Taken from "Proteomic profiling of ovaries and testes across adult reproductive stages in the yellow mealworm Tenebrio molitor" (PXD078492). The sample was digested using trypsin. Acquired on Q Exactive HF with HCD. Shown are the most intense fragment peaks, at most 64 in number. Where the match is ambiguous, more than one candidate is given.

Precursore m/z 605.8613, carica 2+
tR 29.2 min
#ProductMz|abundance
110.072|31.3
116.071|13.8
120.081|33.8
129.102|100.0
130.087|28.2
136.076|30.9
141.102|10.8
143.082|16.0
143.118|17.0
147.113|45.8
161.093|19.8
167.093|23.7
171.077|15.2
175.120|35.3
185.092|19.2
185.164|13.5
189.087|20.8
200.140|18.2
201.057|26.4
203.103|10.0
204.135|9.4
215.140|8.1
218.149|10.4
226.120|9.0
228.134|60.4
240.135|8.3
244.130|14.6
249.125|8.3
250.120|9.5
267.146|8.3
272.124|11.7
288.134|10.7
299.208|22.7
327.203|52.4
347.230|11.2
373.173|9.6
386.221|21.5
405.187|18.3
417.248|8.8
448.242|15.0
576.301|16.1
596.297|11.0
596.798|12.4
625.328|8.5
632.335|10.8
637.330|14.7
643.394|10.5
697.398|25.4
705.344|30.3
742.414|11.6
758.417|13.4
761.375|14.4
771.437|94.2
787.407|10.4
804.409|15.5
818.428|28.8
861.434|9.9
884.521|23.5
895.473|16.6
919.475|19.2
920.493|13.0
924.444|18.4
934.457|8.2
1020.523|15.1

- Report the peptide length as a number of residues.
  Number of residues: 12.

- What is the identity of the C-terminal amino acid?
  The residue is lysine (K).

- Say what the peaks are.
  147.113: y1 +K
218.149: y2 +A
417.248: y4 +AQ
771.437: y7 +PEK
386.221: y7 2+
884.521: y8 +I
228.134: b3 +GGI
327.203: b4 +V
129.102: y1-H2O
130.087: y1-NH3
200.140: a3
299.208: a4
625.328: int. PEKAQA

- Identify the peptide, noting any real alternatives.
  GGIVIPEKAQAK (high)

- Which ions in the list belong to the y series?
  y1, y2, y4, y7 and y8.